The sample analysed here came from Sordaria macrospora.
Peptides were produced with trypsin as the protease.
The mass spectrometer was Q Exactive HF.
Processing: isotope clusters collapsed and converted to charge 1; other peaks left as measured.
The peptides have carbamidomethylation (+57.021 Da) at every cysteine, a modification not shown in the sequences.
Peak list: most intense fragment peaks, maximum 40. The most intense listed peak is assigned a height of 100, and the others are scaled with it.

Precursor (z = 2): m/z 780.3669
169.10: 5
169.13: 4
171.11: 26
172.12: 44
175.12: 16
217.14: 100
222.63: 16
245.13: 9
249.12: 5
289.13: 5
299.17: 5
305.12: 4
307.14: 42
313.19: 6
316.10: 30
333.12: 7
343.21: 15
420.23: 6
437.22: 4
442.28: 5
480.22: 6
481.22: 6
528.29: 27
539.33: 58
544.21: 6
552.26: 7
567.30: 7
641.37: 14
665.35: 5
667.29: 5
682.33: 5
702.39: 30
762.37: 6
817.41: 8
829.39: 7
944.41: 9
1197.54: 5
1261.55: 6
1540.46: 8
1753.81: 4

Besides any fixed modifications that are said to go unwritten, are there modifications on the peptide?
Yes. On the peptide: oxidation on M5.

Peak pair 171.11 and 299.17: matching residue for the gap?
The match is glutamine (Q): gap 128.06, residue mass 128.06.

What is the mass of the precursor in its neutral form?
Taking the proton mass 1.00728 off the m/z and then multiplying by 2 gives 1558.719 Da.

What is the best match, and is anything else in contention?
AVQGM(ox)LDFDFICK
Confidence: almost certain, 99%

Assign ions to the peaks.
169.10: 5 n/a
169.13: 4 n/a
171.11: 26 b2
172.12: 44 n/a
175.12: 16 n/a
217.14: 100 n/a
222.63: 16 n/a
245.13: 9 n/a
249.12: 5 n/a
289.13: 5 y2-H2O
299.17: 5 b3
305.12: 4 n/a
307.14: 42 y2
313.19: 6 n/a
316.10: 30 n/a
333.12: 7 n/a
343.21: 15 n/a
420.23: 6 y3
437.22: 4 n/a
442.28: 5 n/a
480.22: 6 n/a
481.22: 6 n/a
528.29: 27 n/a
539.33: 58 n/a
544.21: 6 n/a
552.26: 7 n/a
567.30: 7 y4
641.37: 14 n/a
665.35: 5 n/a
667.29: 5 n/a
682.33: 5 y5
702.39: 30 n/a
762.37: 6 n/a
817.41: 8 n/a
829.39: 7 y6
944.41: 9 y7
1197.54: 5 n/a
1261.55: 6 y10
1540.46: 8 n/a
1753.81: 4 n/a

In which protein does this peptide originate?
ATP citrate synthase (acl1, A0A8S8ZNB4), residues 68 to 80.

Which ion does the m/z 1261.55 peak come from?
m/z 1261.55 = y10; the last 10 residues (GMLDFDFICK), charge 1+.

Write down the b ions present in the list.
b2 and b3.

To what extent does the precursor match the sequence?
The m/z calculates to 780.3653, so the error is +2.1 ppm.